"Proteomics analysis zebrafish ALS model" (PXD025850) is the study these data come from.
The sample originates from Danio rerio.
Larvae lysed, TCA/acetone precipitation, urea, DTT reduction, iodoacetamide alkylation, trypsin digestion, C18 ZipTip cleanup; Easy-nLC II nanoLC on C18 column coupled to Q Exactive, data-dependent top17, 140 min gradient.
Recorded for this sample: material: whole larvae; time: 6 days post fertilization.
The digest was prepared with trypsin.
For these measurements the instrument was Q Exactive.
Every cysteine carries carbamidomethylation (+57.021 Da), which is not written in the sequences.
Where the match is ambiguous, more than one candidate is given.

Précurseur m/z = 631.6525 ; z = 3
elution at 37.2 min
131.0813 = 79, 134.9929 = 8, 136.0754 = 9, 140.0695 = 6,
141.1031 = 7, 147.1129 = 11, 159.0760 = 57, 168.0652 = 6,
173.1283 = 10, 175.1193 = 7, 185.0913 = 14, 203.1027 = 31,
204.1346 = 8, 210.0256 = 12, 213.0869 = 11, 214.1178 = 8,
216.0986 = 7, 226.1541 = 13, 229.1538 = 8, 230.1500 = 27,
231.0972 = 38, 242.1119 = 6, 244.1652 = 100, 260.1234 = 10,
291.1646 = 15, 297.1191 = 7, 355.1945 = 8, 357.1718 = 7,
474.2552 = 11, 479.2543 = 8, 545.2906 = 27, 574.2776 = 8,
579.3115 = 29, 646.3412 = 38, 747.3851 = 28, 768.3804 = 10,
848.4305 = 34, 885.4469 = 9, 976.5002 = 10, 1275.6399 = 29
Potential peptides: {"SATETKPTTQTTTATEPK": "99%"}
PTMs: none | Elemental formula: C78H133N21O33 | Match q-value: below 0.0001 | Protein match: Zgc:152778 (znf185, A0JMB8) | Position in protein: 479-496 | Taxon: Danio rerio | Neutral mass: 1891.936 Da | Residues the ladder does not order: S1-A2, E4-K6, P7-T9, T15-E16
Peak labels:
a2	131.08
y1	147.11
b2	159.08
internal-TT-18	185.09
internal-TT	203.10
internal-TE-18	213.09
y2-18	226.15
internal-TK	230.15
internal-TE	231.10
b3-18	242.11
y2	244.17
b3	260.12
y3-18	355.19
y4	474.26
y5	545.29
y6	646.34
y7	747.39
y8	848.43
y9	976.50
y12	1275.64